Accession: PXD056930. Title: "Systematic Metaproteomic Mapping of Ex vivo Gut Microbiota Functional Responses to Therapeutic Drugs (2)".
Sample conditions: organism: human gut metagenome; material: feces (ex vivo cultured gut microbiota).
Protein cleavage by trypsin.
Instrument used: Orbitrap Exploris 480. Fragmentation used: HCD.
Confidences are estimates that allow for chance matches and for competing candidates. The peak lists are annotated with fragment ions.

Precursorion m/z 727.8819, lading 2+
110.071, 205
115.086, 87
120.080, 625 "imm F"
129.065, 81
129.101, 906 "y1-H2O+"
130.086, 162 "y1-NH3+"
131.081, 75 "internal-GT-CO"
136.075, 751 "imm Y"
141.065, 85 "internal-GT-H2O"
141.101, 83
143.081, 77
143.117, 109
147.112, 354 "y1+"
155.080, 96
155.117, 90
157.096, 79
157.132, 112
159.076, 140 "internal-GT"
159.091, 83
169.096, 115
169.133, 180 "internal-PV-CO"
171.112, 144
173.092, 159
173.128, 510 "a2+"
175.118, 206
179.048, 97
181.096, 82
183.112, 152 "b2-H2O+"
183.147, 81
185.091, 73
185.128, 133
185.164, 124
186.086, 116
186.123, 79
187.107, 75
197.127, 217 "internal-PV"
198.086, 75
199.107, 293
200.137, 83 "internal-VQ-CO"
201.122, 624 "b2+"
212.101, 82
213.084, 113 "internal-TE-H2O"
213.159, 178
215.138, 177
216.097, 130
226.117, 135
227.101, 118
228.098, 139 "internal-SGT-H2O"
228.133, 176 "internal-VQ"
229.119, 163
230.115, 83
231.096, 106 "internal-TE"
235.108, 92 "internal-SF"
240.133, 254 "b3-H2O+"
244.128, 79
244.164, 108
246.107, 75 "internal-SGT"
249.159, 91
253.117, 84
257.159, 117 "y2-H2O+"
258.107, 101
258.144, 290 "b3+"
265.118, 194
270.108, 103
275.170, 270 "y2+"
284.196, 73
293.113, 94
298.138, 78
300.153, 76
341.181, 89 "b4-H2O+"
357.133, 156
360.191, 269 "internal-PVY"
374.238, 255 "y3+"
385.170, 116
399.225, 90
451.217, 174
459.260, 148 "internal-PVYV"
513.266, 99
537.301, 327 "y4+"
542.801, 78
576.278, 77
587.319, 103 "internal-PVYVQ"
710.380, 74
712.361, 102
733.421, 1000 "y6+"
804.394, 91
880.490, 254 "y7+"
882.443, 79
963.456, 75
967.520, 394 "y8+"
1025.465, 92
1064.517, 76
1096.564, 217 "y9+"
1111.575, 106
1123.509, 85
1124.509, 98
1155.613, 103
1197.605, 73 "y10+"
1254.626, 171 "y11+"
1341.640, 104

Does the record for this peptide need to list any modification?
No reportable modification.

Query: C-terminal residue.
Lysine, K.

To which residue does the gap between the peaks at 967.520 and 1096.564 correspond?
Observed 129.044, residue mass 129.043, matched to glutamate (E).

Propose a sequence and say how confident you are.
* LSGTESFPVYVQK	confident

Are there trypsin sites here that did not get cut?
No, none.

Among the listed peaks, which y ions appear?
y1, y2, y3, y4, y6, y7, y8, y9, y10 and y11.

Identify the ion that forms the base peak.
Peak at m/z 733.421, assigned y6+: the last 6 residues (PVYVQK), charge 1+.